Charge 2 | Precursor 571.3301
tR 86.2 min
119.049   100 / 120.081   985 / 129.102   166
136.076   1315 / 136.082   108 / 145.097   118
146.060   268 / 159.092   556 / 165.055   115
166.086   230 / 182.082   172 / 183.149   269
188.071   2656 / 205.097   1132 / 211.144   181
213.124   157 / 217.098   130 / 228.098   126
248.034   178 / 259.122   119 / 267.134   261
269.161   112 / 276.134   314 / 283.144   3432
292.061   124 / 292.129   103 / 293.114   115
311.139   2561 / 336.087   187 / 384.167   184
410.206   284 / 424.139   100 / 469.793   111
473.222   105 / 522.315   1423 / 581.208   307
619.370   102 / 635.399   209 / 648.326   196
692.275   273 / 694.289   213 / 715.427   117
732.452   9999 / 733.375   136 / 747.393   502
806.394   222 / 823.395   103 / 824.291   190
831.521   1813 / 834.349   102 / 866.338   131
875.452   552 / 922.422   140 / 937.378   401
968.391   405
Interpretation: FYVPLPRHL (confident)
Modified residues: none | Precursor mass error: +1.1 ppm | Backbone bonds with an ion: 5 of 8 | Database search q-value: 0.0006 | From protein: Thioredoxin-related transmembrane protein 4 (TMX4, Q9H1E5) | Order not shown by the fragments: F1-Y2, P6-R7, H8-L9
Marked peaks: 120.08 [imm(F)], 136.08 [imm(Y)], 183.15 [internal PL-CO], 211.14 [internal PL], 269.16 [y2], 283.14 [a2], 311.14 [b2], 410.21 [b3], 522.32 [y4], 635.40 [y5], 715.43 [y6-NH3], 732.45 [y6], 831.52 [y7]

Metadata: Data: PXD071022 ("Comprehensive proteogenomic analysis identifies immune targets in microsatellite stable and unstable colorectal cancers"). Species: Homo sapiens. The sample: material: primary tumor tissue (colon); clinical group: colorectal adenocarcinoma; extract: HLA class I peptides (W6/32 immunoprecipitation). The workflow contained no protease digestion step. Measured on Orbitrap Ascend.